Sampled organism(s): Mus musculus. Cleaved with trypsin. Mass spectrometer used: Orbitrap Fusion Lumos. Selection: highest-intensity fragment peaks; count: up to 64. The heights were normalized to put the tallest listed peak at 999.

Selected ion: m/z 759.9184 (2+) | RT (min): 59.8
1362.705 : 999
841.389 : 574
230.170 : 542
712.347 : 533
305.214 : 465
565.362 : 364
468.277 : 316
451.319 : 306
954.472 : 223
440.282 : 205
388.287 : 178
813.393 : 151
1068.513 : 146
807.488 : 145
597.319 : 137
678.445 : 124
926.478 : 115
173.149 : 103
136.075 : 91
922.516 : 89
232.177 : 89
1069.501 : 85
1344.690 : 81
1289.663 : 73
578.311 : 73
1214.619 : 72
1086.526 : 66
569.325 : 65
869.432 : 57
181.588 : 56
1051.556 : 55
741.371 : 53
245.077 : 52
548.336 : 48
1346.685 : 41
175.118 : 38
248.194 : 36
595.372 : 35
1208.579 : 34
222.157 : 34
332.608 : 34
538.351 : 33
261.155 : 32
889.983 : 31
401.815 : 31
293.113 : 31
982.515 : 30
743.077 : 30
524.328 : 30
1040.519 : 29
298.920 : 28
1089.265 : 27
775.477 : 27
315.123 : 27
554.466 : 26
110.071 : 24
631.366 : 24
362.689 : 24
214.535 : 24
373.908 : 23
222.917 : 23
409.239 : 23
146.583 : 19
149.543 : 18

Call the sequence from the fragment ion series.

The precursor m/z of 759.9184 at charge 2+ translates to a neutral mass of 1517.822 Da.

Starting from water plus a proton (19.018), the y series reads from the C-terminus:
y1 451.319: +432.301 = K(+304.21)
y2 565.362: +114.043 = N
y3 678.445: +113.083 = L/I
y4 807.488: +129.043 = E
y5 922.516: +115.028 = D
y6 1051.556: +129.040 = E
Spacing between the final y ion and MH+: 467.27 = Y with the terminal +304.21

b series, read from the N-terminus, starting from a proton (1.007):
b1 468.277: +467.270 = Y with the terminal +304.21
b2 597.319: +129.042 = E
b3 712.347: +115.028 = D
b4 841.389: +129.042 = E
b5 954.472: +113.083 = L/I
b6 1068.513: +114.041 = N
Delta mass, final b ion to full peptide (MH+ minus water): 432.31 = K(+304.21)

Peptide: [TMTpro]-YEDEINK[TMTpro] | calculated mass: 1517.822 Da. Note that the steps do not separate L from I.

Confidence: 0.99
Interpreted peaks:
mz,ion
136.075,immonium Y
245.077,internal ED
305.214,intact tag
440.282,a1
451.319,y1
468.277,b1
548.336,y2-NH3
565.362,y2
569.325,a2
597.319,b2
678.445,y3
712.347,b3
807.488,y4
813.393,a4
841.389,b4
922.516,y5
926.478,a5
954.472,b5
1040.519,a6
1051.556,y6
1068.513,b6
Probable second peptide in the scan: [TMTpro]-GTDYQLSK[TMTpro] (2+, m/z 760.43): y2 538.351, b3 578.311, b4 741.371, b5 869.432, b6 982.515